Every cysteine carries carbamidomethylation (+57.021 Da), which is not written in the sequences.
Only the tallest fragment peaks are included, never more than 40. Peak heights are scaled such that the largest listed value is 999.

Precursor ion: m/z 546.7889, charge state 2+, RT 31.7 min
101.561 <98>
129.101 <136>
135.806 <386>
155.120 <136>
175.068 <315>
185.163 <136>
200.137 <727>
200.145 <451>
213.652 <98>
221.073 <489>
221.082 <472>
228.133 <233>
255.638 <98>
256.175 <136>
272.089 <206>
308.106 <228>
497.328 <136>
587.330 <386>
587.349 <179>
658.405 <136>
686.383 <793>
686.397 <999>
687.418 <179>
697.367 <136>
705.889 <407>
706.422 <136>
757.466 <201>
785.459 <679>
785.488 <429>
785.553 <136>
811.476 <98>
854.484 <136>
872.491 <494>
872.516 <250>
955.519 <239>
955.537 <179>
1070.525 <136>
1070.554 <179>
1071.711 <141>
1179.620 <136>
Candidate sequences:
- VRSPFVVSSD - 0.99
Elemental formula: C48H77N13O16
Theoretical neutral mass: 1091.5611 Da
Precursor mass error: +1.9 ppm
Observed mass: 1091.563 Da
Order taken from the database: V1-R2, S3-F5, S9-D10
Assignments: 221.07 [y2+] | 256.18 [b2+] | 308.11 [y3+] | 587.33 [b5+] | 658.41 [a6+] | 686.40 [b6+] | 757.47 [a7+] | 785.46 [b7+] | 854.48 [b8-H2O+] | 872.49 [b8+]

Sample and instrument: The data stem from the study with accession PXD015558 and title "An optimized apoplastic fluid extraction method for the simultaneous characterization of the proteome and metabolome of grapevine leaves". Taxonomy: Vitis vinifera. Sample conditions: material: leaf apoplastic fluid; extract: apoplastic proteins, methanol/ammonium acetate precipitated, in-gel trypsin digest. The peptides come from proteins digested with trypsin. Acquisition instrument: TripleTOF 6600.